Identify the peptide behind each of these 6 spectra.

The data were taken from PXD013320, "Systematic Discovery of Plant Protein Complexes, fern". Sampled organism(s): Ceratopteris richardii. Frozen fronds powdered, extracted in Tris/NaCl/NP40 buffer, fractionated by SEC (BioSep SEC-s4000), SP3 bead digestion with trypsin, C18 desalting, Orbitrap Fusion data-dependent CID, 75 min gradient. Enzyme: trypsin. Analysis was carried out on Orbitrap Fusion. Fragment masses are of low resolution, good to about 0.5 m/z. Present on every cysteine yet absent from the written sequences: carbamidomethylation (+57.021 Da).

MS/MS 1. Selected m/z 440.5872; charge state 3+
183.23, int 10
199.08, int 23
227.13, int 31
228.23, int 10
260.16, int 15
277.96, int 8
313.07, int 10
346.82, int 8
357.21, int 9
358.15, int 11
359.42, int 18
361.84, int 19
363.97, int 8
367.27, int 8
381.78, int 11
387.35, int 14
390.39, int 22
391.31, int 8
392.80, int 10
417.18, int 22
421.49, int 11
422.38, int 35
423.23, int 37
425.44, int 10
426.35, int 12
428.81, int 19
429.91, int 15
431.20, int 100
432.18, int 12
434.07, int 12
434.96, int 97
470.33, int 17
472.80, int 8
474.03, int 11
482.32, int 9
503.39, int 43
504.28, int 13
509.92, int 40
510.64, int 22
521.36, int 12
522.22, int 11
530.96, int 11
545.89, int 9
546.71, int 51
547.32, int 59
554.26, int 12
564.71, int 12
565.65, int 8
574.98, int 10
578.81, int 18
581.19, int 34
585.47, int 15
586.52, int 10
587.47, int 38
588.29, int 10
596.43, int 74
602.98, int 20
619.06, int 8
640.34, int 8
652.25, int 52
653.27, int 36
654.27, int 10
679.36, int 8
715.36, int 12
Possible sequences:
1) KVSPWHDIPLK | 99%
Ion assignments: parent-18^3+ at 434.96 | y10^2+ at 596.43 | y9^2+ at 546.71 | y8^2+ at 503.39 | b10^2+ at 587.47 | y6^2+ at 361.84 | y4 at 470.33 | y5 at 585.47 | y2 at 260.16 | b9^2+ at 530.96 | y3 at 357.21 | b8^2+ at 482.32

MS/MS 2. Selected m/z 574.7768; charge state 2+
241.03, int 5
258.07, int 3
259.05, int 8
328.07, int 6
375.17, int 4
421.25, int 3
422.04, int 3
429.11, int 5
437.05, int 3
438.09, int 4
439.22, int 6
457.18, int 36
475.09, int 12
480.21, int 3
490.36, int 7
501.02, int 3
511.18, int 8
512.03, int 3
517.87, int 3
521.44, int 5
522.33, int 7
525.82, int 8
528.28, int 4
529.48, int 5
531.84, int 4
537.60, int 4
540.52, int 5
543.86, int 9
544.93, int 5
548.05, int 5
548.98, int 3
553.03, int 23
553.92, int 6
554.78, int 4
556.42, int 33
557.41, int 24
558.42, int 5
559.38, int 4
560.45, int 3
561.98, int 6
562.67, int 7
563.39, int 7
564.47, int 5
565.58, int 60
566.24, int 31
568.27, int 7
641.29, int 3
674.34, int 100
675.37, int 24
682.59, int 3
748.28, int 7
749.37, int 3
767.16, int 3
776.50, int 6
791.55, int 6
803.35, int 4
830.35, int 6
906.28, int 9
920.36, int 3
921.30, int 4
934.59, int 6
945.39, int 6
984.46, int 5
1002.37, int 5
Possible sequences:
1) ESEEPSPFVK | 90%
Ion assignments: y6 at 674.34 | parent-18^2+ at 565.58 | b4-18 at 457.18 | y6 13C at 675.37 | b4 at 475.09 | y4 at 490.36 | b3-18 at 328.07 | b9-18 at 984.46 | y3-18 at 375.17 | y7 at 803.35 | b6-18 at 641.29

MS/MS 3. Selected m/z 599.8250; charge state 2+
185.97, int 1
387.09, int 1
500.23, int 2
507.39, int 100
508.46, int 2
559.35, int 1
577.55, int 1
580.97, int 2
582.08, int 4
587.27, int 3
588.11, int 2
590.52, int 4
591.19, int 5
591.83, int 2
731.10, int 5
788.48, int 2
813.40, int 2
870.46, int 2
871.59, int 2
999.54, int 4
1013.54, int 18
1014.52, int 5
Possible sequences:
1) GQPQGDVSVALK | 90%
Ion assignments: y10^2+ at 507.39 | y10 at 1013.54 | y10 13C at 1014.52

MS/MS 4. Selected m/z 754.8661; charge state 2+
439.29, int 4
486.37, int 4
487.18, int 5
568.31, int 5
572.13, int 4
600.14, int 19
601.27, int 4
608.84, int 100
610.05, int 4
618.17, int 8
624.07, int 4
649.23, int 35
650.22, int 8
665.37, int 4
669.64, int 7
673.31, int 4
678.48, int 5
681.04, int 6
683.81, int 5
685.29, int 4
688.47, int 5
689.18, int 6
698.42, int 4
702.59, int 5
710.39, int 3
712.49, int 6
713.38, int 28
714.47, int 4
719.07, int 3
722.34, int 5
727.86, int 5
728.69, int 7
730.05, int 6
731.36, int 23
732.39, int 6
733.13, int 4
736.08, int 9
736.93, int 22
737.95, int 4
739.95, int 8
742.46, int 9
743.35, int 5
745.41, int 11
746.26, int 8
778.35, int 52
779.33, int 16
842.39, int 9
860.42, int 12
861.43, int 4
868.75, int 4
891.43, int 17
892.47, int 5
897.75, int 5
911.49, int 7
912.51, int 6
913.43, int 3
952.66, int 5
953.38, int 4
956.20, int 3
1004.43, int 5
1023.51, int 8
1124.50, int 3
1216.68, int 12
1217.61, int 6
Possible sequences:
1) EYPDLIEPFETR | 90%
Ion assignments: y10^2+ at 608.84 | y6 at 778.35 | y5 at 649.23 | b6-18 at 713.38 | b6 at 731.36 | b5-18 or y10-18^2+ at 600.14 | y7 at 891.43 | y6 13C at 779.33 | y10 at 1216.68 | b7 at 860.42 | b7-18 at 842.39 | b5 at 618.17 | y5 13C at 650.22 | b6 13C at 732.39 | y10 13C at 1217.61 | y8 at 1004.43 | b4-18 at 487.18 | y7 13C at 892.47 | b7 13C at 861.43 | b6-18 13C at 714.47

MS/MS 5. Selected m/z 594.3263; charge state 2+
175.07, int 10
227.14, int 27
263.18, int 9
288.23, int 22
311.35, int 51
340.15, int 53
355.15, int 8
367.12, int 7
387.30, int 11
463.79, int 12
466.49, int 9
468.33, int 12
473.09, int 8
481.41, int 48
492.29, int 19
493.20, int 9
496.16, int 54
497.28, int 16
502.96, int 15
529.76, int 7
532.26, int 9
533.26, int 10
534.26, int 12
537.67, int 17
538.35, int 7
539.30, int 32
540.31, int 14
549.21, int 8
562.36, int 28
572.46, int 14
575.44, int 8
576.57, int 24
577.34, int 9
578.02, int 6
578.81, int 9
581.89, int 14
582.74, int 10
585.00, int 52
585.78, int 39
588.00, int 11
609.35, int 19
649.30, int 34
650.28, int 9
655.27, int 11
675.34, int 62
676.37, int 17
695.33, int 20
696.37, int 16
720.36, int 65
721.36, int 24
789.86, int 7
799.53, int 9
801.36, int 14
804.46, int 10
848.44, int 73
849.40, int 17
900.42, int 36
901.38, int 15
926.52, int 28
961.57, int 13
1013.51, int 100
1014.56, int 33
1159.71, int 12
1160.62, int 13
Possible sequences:
1) (+42.01)-AILQADM(+15.99)VIR | 99%
Ion assignments: b9 at 1013.51 | y7 at 848.44 | y6 at 720.36 | b3 at 340.15 | parent-18^2+ at 585.00 | y8^2+ at 481.41 | b8 at 900.42 | y5 at 649.30 | b9 13C at 1014.56 | b5 at 539.30 | b2 at 227.14 | y6 13C at 721.36 | y2 at 288.23 | y7 13C at 849.40 | b8 13C at 901.38 | b7 at 801.36 | b5 13C at 540.31 | y8 at 961.57 | b4 at 468.33 | y4 at 534.26 | y3 at 387.30 | y1 at 175.07 | y5 13C at 650.28

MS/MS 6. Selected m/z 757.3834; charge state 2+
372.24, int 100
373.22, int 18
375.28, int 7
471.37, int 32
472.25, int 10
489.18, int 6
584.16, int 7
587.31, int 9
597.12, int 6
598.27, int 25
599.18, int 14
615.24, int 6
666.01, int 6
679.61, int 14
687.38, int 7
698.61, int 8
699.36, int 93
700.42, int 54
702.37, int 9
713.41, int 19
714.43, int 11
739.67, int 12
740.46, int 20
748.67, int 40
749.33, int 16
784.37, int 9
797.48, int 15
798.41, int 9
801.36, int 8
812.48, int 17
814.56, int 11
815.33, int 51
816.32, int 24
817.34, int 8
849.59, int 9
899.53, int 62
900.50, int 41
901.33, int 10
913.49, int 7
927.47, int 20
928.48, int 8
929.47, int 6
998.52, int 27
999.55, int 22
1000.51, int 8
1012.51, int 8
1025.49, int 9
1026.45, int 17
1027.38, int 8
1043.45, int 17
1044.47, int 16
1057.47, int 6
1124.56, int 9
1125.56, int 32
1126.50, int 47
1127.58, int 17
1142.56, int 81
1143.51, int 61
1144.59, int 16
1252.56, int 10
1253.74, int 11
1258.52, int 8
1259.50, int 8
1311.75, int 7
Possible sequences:
1) ANSDGAVWEIVPAGK | 99%
Ion assignments: y4 at 372.24 | b11 at 1142.56 | y8 at 899.53 | b11 13C at 1143.51 | y11 at 1126.50 | y8 13C at 900.50 | parent-18^2+ at 748.67 | b11-17 at 1125.56 | y5 at 471.37 | y9 at 998.52 | b7-17 at 598.27 | y7 at 713.41 | y4 13C at 373.22 | y11 13C at 1127.58 | b10-17 at 1026.45 | b10 at 1043.45 | y7 13C at 714.43 | y5 13C at 472.25 | b8-17 at 784.37 | b11-18 at 1124.56 | b10-18 at 1025.49 | a7 at 587.31 | b10-17 13C at 1027.38 | b8 at 801.36 | y13-17 at 1311.75 | b9-17 at 913.49 | b7-18 at 597.12 | b7 at 615.24